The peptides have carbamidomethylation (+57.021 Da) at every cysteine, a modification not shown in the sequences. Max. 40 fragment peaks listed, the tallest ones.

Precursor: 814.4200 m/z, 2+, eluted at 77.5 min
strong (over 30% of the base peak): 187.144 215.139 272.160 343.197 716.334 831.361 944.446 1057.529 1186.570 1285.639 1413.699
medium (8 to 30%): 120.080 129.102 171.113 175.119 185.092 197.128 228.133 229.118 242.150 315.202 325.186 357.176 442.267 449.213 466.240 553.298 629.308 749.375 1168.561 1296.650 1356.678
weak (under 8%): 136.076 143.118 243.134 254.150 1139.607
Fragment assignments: 1186.570 = y9, 187.144 = a2, 1413.699 = y12, 944.446 = y7, 716.334 = y5, 1285.639 = y10, 272.160 = b3, 1057.529 = y8, 831.361 = y6, 215.139 = b2, 343.197 = b4, 175.119 = y1, 325.186 = b4-H2O, 315.202 = a4, 357.176 = internal-GAVE, 1168.561 = y9-H2O, 228.133 = internal-GAV, 1356.678 = y11, 553.298 = b6-H2O, 229.118 = internal-VE, 442.267 = b5, 449.213 = y3-NH3, 466.240 = y3, 629.308 = y4, 171.113 = internal-LG, 197.128 = b2-H2O, 242.150 = internal-LGA, 243.134 = internal-EI, 136.076 = imm Y, 143.118 = internal-LG-CO, 254.150 = b3-H2O
Possible sequences:
1) TLGAVEILDSYYQR (confident)
Modifications: none | Cleavages seen: 11 of 13 | Protein: Integrin alpha-IIb (ITGA2B, P08514) | Order taken from the database: T1-L2, Y12-Q13

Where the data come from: The sample derives from Homo sapiens. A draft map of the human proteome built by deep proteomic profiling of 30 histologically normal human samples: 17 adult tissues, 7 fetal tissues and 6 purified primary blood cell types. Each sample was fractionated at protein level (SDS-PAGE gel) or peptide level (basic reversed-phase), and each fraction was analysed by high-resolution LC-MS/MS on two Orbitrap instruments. Recorded for this sample: clinical group: histologically normal; time: adult; material: platelets; extract: SDS-PAGE gel protein fractionation; method: gel fractionation, LTQ Orbitrap Elite; fraction: 10. Frag. method: HCD.